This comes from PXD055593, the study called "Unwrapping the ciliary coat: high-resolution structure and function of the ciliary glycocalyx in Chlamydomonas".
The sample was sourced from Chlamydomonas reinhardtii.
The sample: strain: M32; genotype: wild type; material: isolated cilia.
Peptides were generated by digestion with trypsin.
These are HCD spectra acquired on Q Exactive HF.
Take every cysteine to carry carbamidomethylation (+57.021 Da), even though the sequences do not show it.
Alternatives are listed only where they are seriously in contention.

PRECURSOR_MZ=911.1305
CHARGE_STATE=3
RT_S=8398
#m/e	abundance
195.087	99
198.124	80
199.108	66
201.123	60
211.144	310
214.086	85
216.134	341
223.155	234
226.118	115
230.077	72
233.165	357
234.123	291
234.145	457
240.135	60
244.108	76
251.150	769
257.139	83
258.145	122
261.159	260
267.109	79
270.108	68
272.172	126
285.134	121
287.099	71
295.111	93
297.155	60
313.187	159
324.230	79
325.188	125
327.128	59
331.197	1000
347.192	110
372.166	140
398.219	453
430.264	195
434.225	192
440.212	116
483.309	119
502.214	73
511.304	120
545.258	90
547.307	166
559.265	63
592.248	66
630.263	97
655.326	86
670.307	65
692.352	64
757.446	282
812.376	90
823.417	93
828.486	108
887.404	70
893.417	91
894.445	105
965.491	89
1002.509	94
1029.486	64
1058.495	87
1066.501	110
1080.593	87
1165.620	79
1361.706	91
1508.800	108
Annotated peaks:
234.15: y2 +SK
331.20: y3 +P
430.26: y4 +V
692.35: y6 +FD
261.16: b2 +LF
511.30: b4 +LH
887.40: b8
1029.49: b10 +AA
216.13: y2-H2O
313.19: y3-H2O
894.45: b9-CH4SO
233.17: a2
483.31: a4
287.10: internal-NDG
325.19: internal-PLN
440.21: internal-PLND
Peptide call: LFLHGGM(+15.99)DAASKPLNDGWLFDVPSK
Chance of being right: 90%
Calculated mass: 2730.3476 Da
Mass error: +8.1 ppm
Observed mass: 2730.370 Da
Residues whose order the peaks leave open: L1-F2, L3-H4, G5-D8, S11-L19, F20-D21, S24-K25
Another precursor seems to contribute: IHFM(+15.99)LSSYAPIISAEK (2+, m/z 911.98): b2 251.15, y3 347.19, b3 398.22, y4 434.23, y5 547.31, y7 757.45, y8 828.49, b9 1066.50